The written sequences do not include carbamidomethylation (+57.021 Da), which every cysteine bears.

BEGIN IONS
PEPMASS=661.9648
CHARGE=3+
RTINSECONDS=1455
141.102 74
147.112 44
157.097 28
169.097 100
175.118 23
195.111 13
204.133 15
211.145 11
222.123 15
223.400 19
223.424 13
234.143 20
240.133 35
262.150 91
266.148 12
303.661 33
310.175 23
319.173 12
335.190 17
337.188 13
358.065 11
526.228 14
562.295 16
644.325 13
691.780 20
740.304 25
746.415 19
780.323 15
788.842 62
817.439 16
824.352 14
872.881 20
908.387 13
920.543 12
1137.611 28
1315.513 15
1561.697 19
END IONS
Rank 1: none found
Observed mass: 1982.873 Da

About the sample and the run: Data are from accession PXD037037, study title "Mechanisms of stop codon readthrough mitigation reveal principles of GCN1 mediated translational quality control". The study's record names Caenorhabditis elegans and Homo sapiens. Proteolysis was carried out with trypsin. Note that the data were acquired on Q Exactive HF with HCD fragmentation.